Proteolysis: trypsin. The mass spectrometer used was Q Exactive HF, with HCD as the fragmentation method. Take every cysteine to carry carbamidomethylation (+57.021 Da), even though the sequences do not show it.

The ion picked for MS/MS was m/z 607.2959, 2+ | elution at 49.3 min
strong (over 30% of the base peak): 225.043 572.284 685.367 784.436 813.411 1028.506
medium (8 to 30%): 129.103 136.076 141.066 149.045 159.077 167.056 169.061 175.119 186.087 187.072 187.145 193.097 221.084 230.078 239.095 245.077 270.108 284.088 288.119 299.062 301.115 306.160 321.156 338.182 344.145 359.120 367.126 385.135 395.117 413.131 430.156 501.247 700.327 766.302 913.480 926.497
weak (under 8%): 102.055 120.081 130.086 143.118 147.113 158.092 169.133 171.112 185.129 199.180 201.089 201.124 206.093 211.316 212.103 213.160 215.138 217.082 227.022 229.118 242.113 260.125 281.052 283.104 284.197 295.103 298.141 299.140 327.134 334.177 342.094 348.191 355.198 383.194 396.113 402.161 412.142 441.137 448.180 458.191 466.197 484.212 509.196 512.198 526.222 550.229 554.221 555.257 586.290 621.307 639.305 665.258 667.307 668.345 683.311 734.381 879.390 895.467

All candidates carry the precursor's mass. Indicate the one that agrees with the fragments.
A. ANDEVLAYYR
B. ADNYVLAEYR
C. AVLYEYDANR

A
Totals of matched b and y ions: 11 for A, 5 for B and 3 for C.

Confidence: 99%
Fragment assignments:
| m/z | ion |
|---|---|
| 685.367 | y5 |
| 572.284 | y4 |
| 784.436 | y6 |
| 1028.506 | y8 |
| 913.480 | y7 |
| 501.247 | y3 |
| 301.115 | b3 |
| 186.087 | b2 |
| 175.119 | y1 |
| 136.076 | imm(Y) |
| 245.077 | DE internal |
| 169.061 | b2-NH3 |
| 413.131 | b4-NH3 |
| 284.088 | b3-NH3 |
| 230.078 | ND internal |
| 321.156 | y2-NH3 |
| 359.120 | NDE internal |
| 344.145 | DEV internal |
| 338.182 | y2 |
| 430.156 | b4 |
| 158.092 | a2 |
| 217.082 | DE-CO internal |
| 895.467 | y7-H2O |
| 229.118 | EV internal |
| 283.104 | b3-H2O |
| 102.055 | imm(E) |
| 299.140 | YY-CO internal |
| 213.160 | VL internal |
| 512.198 | b5-NH3 |
| 412.142 | b4-H2O |
| 348.191 | LAY internal |
| 201.124 | EV-CO internal |
| 402.161 | a4 |
| 458.191 | NDEV internal |
| 668.345 | y5-NH3 |
| 284.197 | VLA internal |
| 327.134 | YY internal |
| 555.257 | y4-NH3 |
| 185.129 | LA internal |
Probably co-isolated: GYIITDEDMR [z=2] - y2 306.160, b3 334.177, y4 550.229, y5 665.258, y6 766.302, y7 879.390